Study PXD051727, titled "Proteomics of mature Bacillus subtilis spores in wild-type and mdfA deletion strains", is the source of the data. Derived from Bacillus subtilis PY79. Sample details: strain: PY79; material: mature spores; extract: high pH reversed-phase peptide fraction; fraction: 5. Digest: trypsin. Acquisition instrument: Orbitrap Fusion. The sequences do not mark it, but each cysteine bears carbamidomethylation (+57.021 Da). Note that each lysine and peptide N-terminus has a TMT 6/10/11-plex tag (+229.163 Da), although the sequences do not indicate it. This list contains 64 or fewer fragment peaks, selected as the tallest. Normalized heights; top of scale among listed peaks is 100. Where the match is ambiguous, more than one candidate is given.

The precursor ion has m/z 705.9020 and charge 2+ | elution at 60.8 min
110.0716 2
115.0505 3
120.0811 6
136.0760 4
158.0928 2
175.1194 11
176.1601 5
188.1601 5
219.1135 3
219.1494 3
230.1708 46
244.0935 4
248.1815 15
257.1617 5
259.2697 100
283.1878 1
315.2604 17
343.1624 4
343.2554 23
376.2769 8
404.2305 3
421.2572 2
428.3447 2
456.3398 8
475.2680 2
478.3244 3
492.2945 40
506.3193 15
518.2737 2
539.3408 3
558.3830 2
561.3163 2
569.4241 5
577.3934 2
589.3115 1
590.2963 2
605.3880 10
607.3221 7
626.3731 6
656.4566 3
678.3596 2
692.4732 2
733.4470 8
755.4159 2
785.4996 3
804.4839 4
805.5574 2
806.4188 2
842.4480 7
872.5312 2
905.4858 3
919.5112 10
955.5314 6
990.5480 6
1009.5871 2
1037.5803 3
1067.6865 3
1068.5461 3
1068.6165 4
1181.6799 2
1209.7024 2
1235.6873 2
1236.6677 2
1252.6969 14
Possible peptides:
1) LYVQAN[Deamidated]AFVR - 99%
PTMs: deamidation on N6 | Intensity explained: 50% | Backbone bonds with an ion: 8 of 9 | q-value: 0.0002 | Protein's organism: Bacillus subtilis | Residues the ladder does not order: F8-V9
Peak labels: y1+ = 175.1194; y3+ = 421.2572; y4+ = 492.2945; y5+ = 607.3221; y6+ = 678.3596; y7+ = 806.4188; y8+ = 905.4858; y9+ = 1068.5461; b1+ = 343.2554; b2+ = 506.3193; b3+ = 605.3880; b4+ = 733.4470; b5+ = 804.4839; b6+ = 919.5112; b7+ = 990.5480; y1-NH3+ = 158.0928; y2-NH3+ = 257.1617; y3-NH3+ = 404.2305; y4-NH3+ = 475.2680; y5-NH3+ = 590.2963; a1+ = 315.2604; a2+ = 478.3244; a3+ = 577.3934; internal AF = 219.1135; F immonium = 120.0811; Y immonium = 136.0760; tag ion = 230.1708